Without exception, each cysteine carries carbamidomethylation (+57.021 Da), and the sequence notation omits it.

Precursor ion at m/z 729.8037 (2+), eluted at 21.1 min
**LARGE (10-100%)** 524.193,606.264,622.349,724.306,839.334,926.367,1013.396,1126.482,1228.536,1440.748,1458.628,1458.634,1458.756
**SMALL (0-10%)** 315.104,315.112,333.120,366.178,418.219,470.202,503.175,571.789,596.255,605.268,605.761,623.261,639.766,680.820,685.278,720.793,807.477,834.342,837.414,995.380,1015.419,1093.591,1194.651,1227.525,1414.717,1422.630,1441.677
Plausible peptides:
1. ACTISSDTVCGCK: high
Elemental formula: C55H95N17O23S3
Mass error: -1.4 ppm
Matched intensity: 50%
Cleavages seen: 8 of 12
Protein match: Tumor necrosis factor receptor superfamily member 9-like (LOC113041460, A0A6P6JDI9)
Location: 94-106
Precursor neutral mass: 1457.593 Da
Fragment annotation:
1013.40  y9
926.37  y8
524.19  y4
839.33  y7
724.31  y6
1126.48  y10
1228.54  y11 isotope
1227.53  y11
605.27  y11-H2O^2+
995.38  y9-H2O
685.28  y12-H2O^2+
605.76  y11-NH3^2+
623.26  y5
720.79  prec-H2O^2+
315.11  b3-H2O
333.12  b3

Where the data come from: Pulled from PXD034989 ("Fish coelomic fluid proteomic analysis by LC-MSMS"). Proteins were digested with trypsin. The spectra were recorded on timsTOF Pro.